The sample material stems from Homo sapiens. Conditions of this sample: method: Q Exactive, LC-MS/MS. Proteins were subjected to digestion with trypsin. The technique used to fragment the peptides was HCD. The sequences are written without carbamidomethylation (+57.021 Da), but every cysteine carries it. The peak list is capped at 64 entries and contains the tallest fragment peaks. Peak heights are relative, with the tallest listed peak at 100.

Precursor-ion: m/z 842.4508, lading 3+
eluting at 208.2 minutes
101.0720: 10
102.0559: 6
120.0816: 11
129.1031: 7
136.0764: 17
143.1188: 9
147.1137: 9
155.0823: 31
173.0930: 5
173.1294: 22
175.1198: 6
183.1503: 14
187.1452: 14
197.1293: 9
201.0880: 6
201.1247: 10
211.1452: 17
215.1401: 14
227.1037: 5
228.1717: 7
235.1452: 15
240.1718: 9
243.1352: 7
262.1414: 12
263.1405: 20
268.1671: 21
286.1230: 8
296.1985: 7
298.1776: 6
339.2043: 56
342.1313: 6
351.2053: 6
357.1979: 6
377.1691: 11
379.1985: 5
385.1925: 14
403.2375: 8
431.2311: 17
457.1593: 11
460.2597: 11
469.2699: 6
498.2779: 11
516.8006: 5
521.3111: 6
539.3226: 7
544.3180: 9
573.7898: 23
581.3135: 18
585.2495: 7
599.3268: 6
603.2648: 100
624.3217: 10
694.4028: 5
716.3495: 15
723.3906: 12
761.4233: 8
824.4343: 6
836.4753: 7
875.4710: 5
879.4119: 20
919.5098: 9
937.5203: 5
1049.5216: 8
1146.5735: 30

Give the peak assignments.
m/z 101.0720: immonium Q
m/z 102.0559: immonium E
m/z 129.1031: y1-H2O
m/z 136.0764: immonium Y
m/z 147.1137: y1
m/z 173.1294: a2
m/z 201.1247: b2
m/z 262.1414: y2
m/z 268.1671: PGI internal
m/z 286.1230: PGM internal
m/z 298.1776: b3
m/z 339.2043: PLQ internal
m/z 342.1313: PED internal
m/z 377.1691: y3
m/z 385.1925: PGMV internal
m/z 431.2311: PGIY internal
m/z 457.1593: PEDD internal
m/z 498.2779: PGMVI internal
m/z 521.3111: b5-H2O
m/z 539.3226: b5
m/z 544.3180: PGIYI internal
m/z 573.7898: y10++
m/z 585.2495: y5-H2O
m/z 599.3268: PGMVIT internal
m/z 603.2648: y5
m/z 624.3217: PLQPGM internal
m/z 716.3495: y6
m/z 824.4343: b8
m/z 879.4119: y7
m/z 1049.5216: y9
m/z 1146.5735: y10

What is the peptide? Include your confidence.
SLPLQPGMVITIEPGIYIPEDDK
Confidence: 95%
Runners-up: none found

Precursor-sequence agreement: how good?
The mass error is +6.8 ppm, as the calculated m/z is 842.4451.

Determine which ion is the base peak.
Peak at m/z 603.2648, assigned y5: the last 5 residues (PEDDK), charge 1+.